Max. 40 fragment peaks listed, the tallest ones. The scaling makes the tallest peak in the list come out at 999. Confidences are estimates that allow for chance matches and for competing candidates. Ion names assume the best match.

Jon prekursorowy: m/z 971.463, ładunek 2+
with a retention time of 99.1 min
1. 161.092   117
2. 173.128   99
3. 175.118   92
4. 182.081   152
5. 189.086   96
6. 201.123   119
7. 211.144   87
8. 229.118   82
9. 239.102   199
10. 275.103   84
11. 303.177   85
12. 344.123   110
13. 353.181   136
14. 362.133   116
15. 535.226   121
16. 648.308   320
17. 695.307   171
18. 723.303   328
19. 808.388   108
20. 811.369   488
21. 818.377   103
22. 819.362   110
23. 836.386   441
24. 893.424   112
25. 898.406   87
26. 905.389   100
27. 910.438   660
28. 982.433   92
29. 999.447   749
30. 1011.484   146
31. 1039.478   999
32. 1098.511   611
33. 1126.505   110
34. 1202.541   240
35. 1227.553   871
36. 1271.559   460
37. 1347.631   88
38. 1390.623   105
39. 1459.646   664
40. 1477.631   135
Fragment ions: 182.08 -> y1 +Y | 239.10 -> y2 +G | 189.09 -> b2 +TS | 723.30 -> b7 | 836.39 -> b8 +L | 999.45 -> b9 +Y | 1098.51 -> b10 +V | 1227.55 -> b11 +E | 1390.62 -> b12 +Y | 818.38 -> b8-H2O | 819.36 -> b8-NH3 | 982.43 -> b9-NH3 | 1459.65 -> b13-H2O | 161.09 -> a2 | 695.31 -> a7 | 808.39 -> a8 | 173.13 -> internal SL-CO | 201.12 -> internal SL | 229.12 -> internal VE | 535.23 -> internal PDANH | 648.31 -> internal PDANHL
Call: TSPDANHLYVEYSLLGY (confidence 99%)
Share of listed intensity explained: 57%
Bonds covered: 9 of 16
Cleavage: one end was not made by the enzyme

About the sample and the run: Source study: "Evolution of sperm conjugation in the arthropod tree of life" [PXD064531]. Recorded for this sample: organism: Cuerna striata; material: spermatostyles (pooled from several males); extract: SDS-PAGE gel slice, in-gel tryptic digest; fraction: gel slice 2. Proteolysis was carried out with trypsin. MS instrument: Orbitrap Fusion Lumos.